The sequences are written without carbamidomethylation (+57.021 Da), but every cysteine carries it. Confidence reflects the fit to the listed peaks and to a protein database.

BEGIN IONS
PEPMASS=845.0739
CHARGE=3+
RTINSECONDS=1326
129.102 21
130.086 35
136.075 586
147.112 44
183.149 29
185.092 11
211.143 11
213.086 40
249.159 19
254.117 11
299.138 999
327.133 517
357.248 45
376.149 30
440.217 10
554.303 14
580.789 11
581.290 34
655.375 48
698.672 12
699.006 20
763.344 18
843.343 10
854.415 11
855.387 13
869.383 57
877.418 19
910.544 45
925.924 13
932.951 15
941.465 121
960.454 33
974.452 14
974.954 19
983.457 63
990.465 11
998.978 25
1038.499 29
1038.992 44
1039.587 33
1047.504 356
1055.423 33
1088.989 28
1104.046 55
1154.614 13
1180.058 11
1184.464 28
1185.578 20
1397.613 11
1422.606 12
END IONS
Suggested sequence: YYIPDYMYNRDEVRPSNPIK
Chance of being right: 99%
Modifications: none
Precursor mass error: -4.3 ppm
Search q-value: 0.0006
Fragment ions: 129.102 is y_1-H2O, 130.086 is y_1-NH3, 136.075 is Imm-Y, 147.112 is y_1, 183.149 is internal-IP-CO, 185.092 is internal-PS, 211.143 is internal-IP, 213.086 is internal-PD, 299.138 is a_2, 327.133 is b_2, 357.248 is y_3, 376.149 is internal-PDY, 440.217 is b_3, 655.375 is y_6, 698.672 is y_17+++, 699.006 is y_17+++ isotope, 910.544 is y_8, 932.951 is y_15-NH3++, 941.465 is y_15++, 990.465 is y_16-NH3++, 998.978 is y_16++, 1038.499 is y_17-H2O++, 1038.992 is y_17-NH3++, 1039.587 is y_9, 1047.504 is y_17++, 1088.989 is b_17++, 1104.046 is y_18++, 1154.614 is y_10, 1185.578 is y_19++

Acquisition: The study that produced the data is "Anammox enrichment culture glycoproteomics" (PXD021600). The study covers Candidatus Kuenenia stuttgartensis and Candidatus Brocadia sapporoensis. The sample: material: enrichment culture biomass. The peptides come from proteins digested with trypsin. The instrument was Q Exactive, and the fragmentation method was HCD.